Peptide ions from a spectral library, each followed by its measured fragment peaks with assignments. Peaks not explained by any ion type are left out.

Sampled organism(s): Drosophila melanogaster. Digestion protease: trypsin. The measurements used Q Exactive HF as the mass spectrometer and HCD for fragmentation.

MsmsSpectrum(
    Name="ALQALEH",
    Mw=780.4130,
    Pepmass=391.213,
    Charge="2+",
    data={84.045: (11, "immonium E-H2O"), 86.097: (100, "immonium L/I"), 101.071: (22, "immonium Q"), 110.072: (15, "immonium H"), 156.077: (50, "y(1)"), 157.133: (72, "a(2)"), 185.129: (15, "b(2)"), 200.103: (3, "internal QA"), 242.150: (2, "internal LQ"), 267.108: (13, "y(2)-H2O"), 285.118: (14, "y(2)"), 290.147: (12, "y(5)-H2O++"), 296.160: (2, "b(3)-NH3"), 313.188: (3, "b(3)"), 398.204: (6, "y(3)"), 442.230: (2, "internal QALE"), 469.238: (9, "y(4)"), 580.275: (7, "y(5)-NH3")}
)
Estimated probability: 95%

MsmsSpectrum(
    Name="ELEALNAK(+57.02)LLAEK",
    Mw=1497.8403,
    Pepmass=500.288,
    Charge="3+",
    data={129.103: (41, "y(1)-H2O"), 130.087: (37, "y(1)-NH3"), 147.113: (59, "y(1)"), 157.134: (39, "internal AL-CO"), 173.092: (20, "internal EA-CO"), 183.077: (16, "internal EA-H2O"), 185.128: (14, "internal AL"), 201.087: (37, "internal EA"), 215.139: (100, "a(2)"), 225.124: (53, "b(2)-H2O"), 228.135: (16, "internal LN"), 243.133: (15, "b(2)"), 258.145: (32, "y(2)-H2O"), 276.155: (18, "y(2)"), 299.172: (14, "internal ALN"), 347.192: (51, "y(3)"), 354.167: (34, "b(3)-H2O"), 379.742: (4, "y(6)++"), 415.260: (15, "y(7)++"), 425.204: (6, "b(4)-H2O"), 460.276: (34, "y(4)"), 463.769: (7, "y(8)-NH3++"), 472.284: (52, "y(8)++"), 484.288: (6, "internal LNAK(+57.02)"), 520.310: (5, "y(9)-NH3++"), 528.825: (33, "y(9)++"), 564.340: (35, "y(10)++"), 573.363: (45, "y(5)"), 619.859: (37, "y(11)-H2O++"), 628.866: (14, "y(11)++"), 758.479: (26, "y(6)"), 829.516: (35, "y(7)"), 943.558: (54, "y(8)"), 1056.650: (5, "y(9)")}
)
Estimated probability: 90%